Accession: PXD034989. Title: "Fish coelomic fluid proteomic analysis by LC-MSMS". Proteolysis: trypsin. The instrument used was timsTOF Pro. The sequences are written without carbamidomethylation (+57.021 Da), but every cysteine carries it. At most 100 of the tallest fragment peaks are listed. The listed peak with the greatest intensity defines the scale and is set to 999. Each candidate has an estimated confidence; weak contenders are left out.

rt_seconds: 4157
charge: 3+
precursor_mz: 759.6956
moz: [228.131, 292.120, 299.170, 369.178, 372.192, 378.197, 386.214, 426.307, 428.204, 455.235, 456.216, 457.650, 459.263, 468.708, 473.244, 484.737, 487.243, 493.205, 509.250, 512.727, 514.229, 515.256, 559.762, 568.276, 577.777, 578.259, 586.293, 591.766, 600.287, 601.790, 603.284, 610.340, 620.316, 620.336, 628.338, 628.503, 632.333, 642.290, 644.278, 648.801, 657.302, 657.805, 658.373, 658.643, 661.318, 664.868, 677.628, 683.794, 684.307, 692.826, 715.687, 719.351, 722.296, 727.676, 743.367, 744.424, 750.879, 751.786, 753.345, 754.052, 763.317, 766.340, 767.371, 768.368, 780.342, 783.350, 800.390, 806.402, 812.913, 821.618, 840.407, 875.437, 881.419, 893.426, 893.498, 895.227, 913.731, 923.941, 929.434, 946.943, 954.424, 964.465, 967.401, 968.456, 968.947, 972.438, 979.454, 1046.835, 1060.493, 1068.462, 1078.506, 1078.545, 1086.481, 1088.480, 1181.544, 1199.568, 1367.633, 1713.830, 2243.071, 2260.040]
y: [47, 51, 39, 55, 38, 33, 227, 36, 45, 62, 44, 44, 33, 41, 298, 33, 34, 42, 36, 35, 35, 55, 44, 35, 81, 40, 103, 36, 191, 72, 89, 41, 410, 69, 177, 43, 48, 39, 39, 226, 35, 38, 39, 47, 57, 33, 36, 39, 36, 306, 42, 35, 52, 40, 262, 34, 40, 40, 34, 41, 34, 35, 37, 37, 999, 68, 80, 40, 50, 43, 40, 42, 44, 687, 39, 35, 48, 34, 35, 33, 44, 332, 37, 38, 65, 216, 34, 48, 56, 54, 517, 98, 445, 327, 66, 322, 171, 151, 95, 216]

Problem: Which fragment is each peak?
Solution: 386.214 -> y3, 473.244 -> y4, 620.316 -> y5, 780.342 -> y6, 893.426 -> y7, 964.465 -> y8, 1078.506 -> y9, 515.256 -> b4, 628.338 -> b5, 743.367 -> b6, 372.192 -> b6^2, 800.390 -> b7, 972.438 -> b9, 1086.481 -> b10, 1199.568 -> b11, 600.287 -> b11^2, 657.302 -> b12^2, 692.826 -> b13^2, 455.235 -> y4-H2O, 456.216 -> y4-NH3, 603.284 -> y5-NH3, 763.317 -> y6-NH3, 1060.493 -> y9-H2O, 610.340 -> b5-H2O, 954.424 -> b9-H2O, 1068.462 -> b10-H2O, 1181.544 -> b11-H2O, 591.766 -> b11-NH3^2, 648.801 -> b12-NH3^2, 1367.633 -> b13-NH3, 684.307 -> b13-NH3^2, 228.131 -> internal NI, 299.170 -> internal INA, 657.805 -> b12^2 13C

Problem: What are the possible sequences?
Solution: HLYTLDGGDNINALCFSPNR
Match probability: 99%

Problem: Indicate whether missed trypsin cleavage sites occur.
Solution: Missed sites: 0.

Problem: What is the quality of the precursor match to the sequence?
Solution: From the calculated m/z, 759.6954, an error of +0.2 ppm follows.

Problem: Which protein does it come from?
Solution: Small ribosomal subunit protein RACK1 (LOC113113717, A0A6P6QS48, Carassius auratus), residues 226 to 245; it is shared, with other genes numbering 15.